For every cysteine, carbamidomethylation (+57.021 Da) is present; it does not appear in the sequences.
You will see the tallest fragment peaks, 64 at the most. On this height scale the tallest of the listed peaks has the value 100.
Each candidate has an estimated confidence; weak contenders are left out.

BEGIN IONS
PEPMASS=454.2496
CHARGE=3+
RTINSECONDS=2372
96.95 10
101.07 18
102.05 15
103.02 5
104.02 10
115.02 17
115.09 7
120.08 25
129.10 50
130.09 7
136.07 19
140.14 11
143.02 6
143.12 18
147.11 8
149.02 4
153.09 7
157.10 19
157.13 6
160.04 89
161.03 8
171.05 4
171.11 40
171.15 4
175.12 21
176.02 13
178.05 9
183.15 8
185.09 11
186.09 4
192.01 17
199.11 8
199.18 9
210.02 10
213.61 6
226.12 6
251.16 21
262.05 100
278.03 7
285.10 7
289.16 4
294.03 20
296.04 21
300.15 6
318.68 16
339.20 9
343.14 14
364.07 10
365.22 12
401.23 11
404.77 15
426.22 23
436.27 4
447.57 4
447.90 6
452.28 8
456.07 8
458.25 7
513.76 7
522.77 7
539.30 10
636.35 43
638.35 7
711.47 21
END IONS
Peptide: SPQGLELPLHNR (0.90)
Modifications: none; Chemical formula: C59H97N19O18; Share of listed intensity explained: 19%; Cleavages seen: 6 of 11; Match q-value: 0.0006; Precursor neutral mass: 1359.727 Da; Order not fixed by the main ion series: S1-P2, Q3-L7
Assigned peaks: 175.12 -> y_1 +R; 289.16 -> y_2 +N; 426.22 -> y_3 +H; 213.61 -> y_3++; 539.30 -> y_4 +L; 636.35 -> y_5 +P; 318.68 -> y_5++; 185.09 -> b_2 +SP; 157.10 -> a_2; 101.07 -> immonium Q; 102.05 -> immonium E

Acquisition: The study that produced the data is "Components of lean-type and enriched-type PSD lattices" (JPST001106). Recorded for this sample: organism: Rattus norvegicus. Protein cleavage by trypsin. These are HCD spectra acquired on Q Exactive.